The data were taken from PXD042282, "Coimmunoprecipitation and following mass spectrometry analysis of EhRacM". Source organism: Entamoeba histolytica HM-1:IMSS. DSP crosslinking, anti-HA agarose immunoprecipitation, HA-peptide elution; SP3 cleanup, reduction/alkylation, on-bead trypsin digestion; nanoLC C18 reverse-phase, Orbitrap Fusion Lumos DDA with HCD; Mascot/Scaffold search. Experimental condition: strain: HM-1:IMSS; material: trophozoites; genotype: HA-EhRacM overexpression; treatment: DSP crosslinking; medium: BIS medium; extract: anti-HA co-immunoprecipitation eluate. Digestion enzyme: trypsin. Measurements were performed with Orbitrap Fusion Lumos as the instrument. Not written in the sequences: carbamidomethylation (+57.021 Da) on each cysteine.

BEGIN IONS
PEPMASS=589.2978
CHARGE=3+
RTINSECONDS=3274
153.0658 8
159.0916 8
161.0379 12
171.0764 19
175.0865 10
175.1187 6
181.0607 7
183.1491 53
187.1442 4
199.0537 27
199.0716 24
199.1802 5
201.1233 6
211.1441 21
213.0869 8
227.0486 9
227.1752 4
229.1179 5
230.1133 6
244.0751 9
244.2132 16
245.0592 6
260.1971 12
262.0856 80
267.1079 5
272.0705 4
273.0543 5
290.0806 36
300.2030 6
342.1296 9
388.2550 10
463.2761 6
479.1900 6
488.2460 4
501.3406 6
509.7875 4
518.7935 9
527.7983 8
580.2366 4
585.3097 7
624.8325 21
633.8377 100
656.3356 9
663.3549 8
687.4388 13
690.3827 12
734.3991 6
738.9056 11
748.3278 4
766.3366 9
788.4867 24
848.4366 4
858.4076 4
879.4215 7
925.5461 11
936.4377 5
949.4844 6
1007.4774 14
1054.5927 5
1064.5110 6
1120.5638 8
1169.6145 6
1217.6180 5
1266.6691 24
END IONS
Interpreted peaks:
y2	260.1971
y4	388.2550
y5	501.3406
y7	687.4388
y8	788.4867
y9	925.5461
y9(2+)	463.2761
y10	1054.5927
y10(2+)	527.7983
y11	1169.6145
y11(2+)	585.3097
y12	1266.6691
y12(2+)	633.8377
y13(2+)	690.3827
y14(2+)	738.9056
b2	290.0806
y10-H2O(2+)	518.7935
y12-H2O(2+)	624.8325
b2-H2O	272.0705
a2	262.0856
internal PL-CO	183.1491
internal PL	211.1441
internal PD	213.0869
internal EH	267.1079
internal PDE	342.1296
internal PDEH	479.1900
internal PDEHT	580.2366
Possible sequences:
1. CEPLPDEHTSVIGAIK	near certain
Modified residues: only the fixed ones | Chemical formula: C76H124N20O26S | Monoisotopic mass: 1764.8716 Da | Bond coverage: 11 of 15 | Source protein: 4Fe-4S ferredoxin-type domain-containing protein (EHI_154450, B1N5A6) | Species: Entamoeba histolytica | Measured neutral mass: 1764.872 Da